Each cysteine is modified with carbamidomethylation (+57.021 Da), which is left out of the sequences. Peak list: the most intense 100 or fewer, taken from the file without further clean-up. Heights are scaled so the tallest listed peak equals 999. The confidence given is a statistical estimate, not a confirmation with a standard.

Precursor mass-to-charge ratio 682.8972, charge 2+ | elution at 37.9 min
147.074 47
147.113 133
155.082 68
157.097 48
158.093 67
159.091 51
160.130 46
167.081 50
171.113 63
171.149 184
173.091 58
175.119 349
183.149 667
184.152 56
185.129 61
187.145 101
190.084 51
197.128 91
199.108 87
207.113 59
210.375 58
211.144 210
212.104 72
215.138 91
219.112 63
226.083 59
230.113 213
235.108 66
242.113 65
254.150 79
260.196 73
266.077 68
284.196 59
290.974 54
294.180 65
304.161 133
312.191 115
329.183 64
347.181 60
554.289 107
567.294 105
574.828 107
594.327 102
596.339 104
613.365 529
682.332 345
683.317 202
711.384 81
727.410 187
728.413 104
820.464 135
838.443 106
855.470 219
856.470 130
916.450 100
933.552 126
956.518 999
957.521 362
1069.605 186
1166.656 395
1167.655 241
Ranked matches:
- VVPITQNPVIER, 0.99
PTMs: none; Molecular formula: C61H105N17O18; Error: -1.8 ppm; Matched intensity: 68%; Cleavages seen: 8 of 11; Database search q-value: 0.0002; From protein: 40S ribosomal protein S17 (MMYC01_209231, A0A175VUW6); Measured neutral mass: 1363.780 Da; Cleavage: one end was not made by the enzyme; Residues the ladder does not order: P8-I10
Peaks accounted for:
ion	m/z
y1-NH3	158.093
a2	171.149
y1	175.119
internal-PI-CO	183.149
internal-PI-CO iso1	184.152
internal-IT-CO	187.145
internal-VP	197.128
internal-PI	211.144
internal-NP	212.104
internal-IT	215.138
internal-TQ	230.113
internal-PIT-H2O	294.180
y2	304.161
internal-PIT	312.191
y10-H2O(2+)	574.828
y5-NH3	596.339
y5	613.365
y6	727.410
y6 iso1	728.413
y7-NH3	838.443
y7	855.470
y7 iso1	856.470
y8	956.518
y8 iso1	957.521
y9	1069.605
y10	1166.656
y10 iso1	1167.655

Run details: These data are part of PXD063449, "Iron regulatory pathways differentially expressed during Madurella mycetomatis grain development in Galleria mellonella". Taxon: Madurella mycetomatis. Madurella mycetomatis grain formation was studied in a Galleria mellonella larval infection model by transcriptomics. The sample: strain: MM55; material: mycelia; treatment: iron limitation; time: 7 days; medium: iron-deplete yeast nitrogen base with glucose and glutamine, pH 6.5; extract: SDS lysate, FASP tryptic digest. The protein sample was treated with trypsin for digestion. Instrument: Q Exactive (fragmentation by HCD).